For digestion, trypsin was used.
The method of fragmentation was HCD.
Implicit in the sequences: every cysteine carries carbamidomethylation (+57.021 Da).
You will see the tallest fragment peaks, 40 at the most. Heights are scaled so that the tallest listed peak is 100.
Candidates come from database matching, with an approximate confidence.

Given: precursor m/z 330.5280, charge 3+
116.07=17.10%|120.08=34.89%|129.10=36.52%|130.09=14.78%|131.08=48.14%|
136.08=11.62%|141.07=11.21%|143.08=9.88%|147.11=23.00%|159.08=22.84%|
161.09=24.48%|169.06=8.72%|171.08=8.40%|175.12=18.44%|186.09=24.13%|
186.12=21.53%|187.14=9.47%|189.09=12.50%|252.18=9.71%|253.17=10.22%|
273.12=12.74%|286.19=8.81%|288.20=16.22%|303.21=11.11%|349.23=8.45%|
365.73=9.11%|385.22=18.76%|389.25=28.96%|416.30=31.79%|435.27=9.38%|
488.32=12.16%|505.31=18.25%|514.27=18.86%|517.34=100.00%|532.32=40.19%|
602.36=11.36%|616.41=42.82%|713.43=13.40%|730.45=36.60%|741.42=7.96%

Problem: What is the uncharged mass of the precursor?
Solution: That works out to 988.562 Da: (m/z − 1.00728) × 3.

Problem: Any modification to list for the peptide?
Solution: No modifications to list.

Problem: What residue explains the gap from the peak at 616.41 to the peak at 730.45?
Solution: gap=114.04; residue=asparagine (N); residue mass=114.04

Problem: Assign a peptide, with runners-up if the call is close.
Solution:
- TSANVTIRK, probability 99%

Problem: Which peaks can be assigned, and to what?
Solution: y1-H2O (129.10); y1-NH3 (130.09); internal SA-CO (131.08); internal SA-H2O (141.07); y1 (147.11); internal SA (159.08); a2 (161.09); b2-H2O (171.08); internal AN (186.09); b2 (189.09); internal SAN (273.12); y2-NH3 (286.19); y2 (303.21); y6²⁺ (365.73); y3 (416.30); y4 (517.34); y5 (616.41); y6-NH3 (713.43); y6 (730.45)

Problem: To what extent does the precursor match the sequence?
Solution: By calculation the m/z is 330.5295, which means an error of -4.4 ppm.

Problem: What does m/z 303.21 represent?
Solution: What appears at m/z 303.21 is y2, namely the last 2 residues (RK), charge 1+.